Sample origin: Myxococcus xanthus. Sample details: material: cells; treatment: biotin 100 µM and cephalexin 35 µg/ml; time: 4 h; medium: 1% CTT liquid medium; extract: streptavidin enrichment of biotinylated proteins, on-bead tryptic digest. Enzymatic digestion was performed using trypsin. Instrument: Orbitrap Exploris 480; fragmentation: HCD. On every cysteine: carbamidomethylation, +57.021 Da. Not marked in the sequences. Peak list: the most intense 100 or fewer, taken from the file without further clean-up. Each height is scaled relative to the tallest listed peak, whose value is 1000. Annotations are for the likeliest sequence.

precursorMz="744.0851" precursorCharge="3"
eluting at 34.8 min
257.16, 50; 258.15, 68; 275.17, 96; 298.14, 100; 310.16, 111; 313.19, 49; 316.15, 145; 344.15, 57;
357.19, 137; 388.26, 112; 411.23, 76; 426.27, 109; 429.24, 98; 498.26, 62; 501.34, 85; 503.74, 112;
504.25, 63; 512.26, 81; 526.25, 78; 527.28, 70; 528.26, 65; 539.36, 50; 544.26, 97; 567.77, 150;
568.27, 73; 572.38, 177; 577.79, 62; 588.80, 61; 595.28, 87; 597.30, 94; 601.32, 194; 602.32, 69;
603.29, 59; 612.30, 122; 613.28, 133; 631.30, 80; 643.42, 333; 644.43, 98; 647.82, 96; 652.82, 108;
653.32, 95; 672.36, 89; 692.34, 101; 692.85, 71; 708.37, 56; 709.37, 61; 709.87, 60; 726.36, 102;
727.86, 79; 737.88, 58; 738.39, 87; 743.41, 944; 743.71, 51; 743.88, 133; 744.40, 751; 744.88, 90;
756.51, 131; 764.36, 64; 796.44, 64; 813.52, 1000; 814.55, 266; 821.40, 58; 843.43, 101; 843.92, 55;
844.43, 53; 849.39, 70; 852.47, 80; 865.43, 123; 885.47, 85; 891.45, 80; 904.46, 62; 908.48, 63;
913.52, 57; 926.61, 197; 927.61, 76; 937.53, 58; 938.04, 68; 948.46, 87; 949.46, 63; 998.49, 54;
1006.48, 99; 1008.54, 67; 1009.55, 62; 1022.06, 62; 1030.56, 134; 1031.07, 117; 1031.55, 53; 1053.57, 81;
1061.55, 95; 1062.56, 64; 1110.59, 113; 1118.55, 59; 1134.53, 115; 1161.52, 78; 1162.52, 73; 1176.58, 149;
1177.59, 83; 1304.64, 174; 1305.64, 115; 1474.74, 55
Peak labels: y2-H2O at 257.16, y2-NH3 at 258.15, y2 at 275.17, internal-GIAA at 313.19, b3 at 357.19, y3 at 388.26, internal-ALLQ at 426.27, y4 at 501.34, y5 at 572.38, b11^2+ at 588.80, y6 at 643.42, b12^2+ at 652.82, b12^2+ M+1 at 653.32, b13^2+ at 709.37, b13^2+ M+1 at 709.87, b14^2+ at 737.88, b14^2+ M+1 at 738.39, y7 at 756.51, y8 at 813.52, b8 at 865.43, y9 at 926.61, y9 M+1 at 927.61, y18^2+ at 937.53, y18^2+ M+1 at 938.04, y19-NH3^2+ at 1022.06, y19^2+ at 1030.56, y19^2+ M+1 at 1031.07, b10 at 1061.55, b10 M+1 at 1062.56, b11 at 1176.58, b12 at 1304.64, b12 M+1 at 1305.64, b14 at 1474.74
Plausible peptides:
1) AVWVNHTGPVDQLGIAALLQK (99%)
Modified residues: none | Molecular formula: C102H164N28O28 | Precursor error: +2.9 ppm | Explained intensity: 37% | Cleavages seen: 13 of 20 | Order not fixed by the main ion series: A1-V2, V4-G8, P9-V10, Q20-K21